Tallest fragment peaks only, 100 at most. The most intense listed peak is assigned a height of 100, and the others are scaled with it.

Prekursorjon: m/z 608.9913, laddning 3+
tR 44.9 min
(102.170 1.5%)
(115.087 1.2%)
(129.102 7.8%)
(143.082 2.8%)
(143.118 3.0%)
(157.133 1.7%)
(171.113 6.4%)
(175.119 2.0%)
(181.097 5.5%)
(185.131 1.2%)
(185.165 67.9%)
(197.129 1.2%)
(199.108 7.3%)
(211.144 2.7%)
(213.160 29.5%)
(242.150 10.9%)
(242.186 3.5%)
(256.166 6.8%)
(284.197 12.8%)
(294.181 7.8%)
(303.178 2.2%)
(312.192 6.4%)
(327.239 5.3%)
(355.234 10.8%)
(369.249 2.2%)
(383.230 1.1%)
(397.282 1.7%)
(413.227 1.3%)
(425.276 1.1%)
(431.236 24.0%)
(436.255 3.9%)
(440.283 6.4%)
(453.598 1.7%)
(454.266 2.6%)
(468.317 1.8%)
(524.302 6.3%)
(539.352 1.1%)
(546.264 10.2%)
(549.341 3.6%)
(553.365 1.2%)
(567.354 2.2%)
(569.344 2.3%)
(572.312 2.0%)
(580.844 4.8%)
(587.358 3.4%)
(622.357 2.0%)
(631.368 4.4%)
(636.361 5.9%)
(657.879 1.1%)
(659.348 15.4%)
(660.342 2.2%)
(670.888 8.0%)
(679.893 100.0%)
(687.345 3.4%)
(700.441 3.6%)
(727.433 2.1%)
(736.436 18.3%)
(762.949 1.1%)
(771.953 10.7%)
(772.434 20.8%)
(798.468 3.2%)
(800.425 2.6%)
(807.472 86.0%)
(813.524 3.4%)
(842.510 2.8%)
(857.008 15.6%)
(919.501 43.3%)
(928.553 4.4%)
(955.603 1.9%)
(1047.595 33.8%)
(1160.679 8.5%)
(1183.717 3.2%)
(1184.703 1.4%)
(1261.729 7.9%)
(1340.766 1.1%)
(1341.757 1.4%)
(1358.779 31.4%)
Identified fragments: 175.119 is y1; 572.312 is y5; 687.345 is y6; 800.425 is y7; 171.113 is b2; 143.118 is a2
Possible identities: {"GIEIGPVDMLIDSNVPR": "90%"}
Modifications: none; Chemical formula: C79H133N21O26S; Theoretical neutral mass: 1823.9451 Da; Mass error: +3.8 ppm; Intensity explained: 3%; Organism: Akkermansia muciniphila
Likely interfering peptide: IVAALPTIKFLLDQGAR (3+), giving 213.160 is b2; 284.197 is b3; 303.178 is y3; 355.234 is b4; 431.236 is y4; 468.317 is b5; 546.264 is y5; 659.348 is y6; 772.434 is y7; 919.501 is y8; 1047.595 is y9; 1160.679 is y10; 1261.729 is y11; 1358.779 is y12

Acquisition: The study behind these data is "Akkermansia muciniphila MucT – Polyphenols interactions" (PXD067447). The sample was sourced from Akkermansia muciniphila ATCC BAA-835. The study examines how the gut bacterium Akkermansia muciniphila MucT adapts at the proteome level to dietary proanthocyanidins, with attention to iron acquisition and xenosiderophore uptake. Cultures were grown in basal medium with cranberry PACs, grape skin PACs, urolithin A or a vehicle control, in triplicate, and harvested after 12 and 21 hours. Sample conditions: strain: MucT (ATCC BAA-835); material: cells; medium: basal medium; treatment: vehicle control; time: 12 h. Enzymatic digestion was performed using trypsin. Precursors were fragmented using HCD; instrument: Orbitrap Exploris 480.